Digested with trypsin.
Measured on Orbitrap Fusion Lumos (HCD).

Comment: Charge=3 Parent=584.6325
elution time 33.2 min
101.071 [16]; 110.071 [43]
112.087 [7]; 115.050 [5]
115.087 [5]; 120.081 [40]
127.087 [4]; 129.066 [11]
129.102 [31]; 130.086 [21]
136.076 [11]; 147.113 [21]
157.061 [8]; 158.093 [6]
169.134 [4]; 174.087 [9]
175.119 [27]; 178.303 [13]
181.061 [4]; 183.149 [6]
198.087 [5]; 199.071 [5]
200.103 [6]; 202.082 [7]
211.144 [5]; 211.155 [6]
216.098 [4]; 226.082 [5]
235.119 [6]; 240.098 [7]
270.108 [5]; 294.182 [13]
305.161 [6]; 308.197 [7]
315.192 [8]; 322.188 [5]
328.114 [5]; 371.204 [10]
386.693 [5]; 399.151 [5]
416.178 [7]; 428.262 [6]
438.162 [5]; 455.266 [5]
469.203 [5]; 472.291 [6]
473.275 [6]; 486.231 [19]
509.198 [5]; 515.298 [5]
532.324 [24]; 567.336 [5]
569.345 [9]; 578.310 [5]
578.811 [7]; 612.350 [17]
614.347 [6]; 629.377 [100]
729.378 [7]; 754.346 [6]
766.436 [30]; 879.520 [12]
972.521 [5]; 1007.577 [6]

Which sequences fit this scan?
  NSQQDTAQIHPPIFR - 99%

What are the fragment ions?
101.071 is Imm-Q | 110.071 is Imm-H | 112.087 is Imm-R-NH3 | 120.081 is Imm-F | 158.093 is y1-NH3 | 174.087 is a2 | 175.119 is y1 | 183.149 is PI-CO internal | 198.087 is SQ-H2O internal | 200.103 is AQ internal | 202.082 is b2 | 211.144 is PI internal | 216.098 is SQ internal | 235.119 is HP internal | 305.161 is y2-NH3 | 308.197 is PPI internal | 315.192 is y5^2 | 322.188 is y2 | 416.178 is QDTA internal | 455.266 is PPIF internal | 515.298 is y4-NH3 | 532.324 is y4 | 612.350 is y5-NH3 | 629.377 is y5 | 766.436 is y6 | 879.520 is y7 | 1007.577 is y8

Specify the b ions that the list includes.
b2.

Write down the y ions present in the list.
y1, y2, y4, y5, y6, y7 and y8.

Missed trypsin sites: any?
No.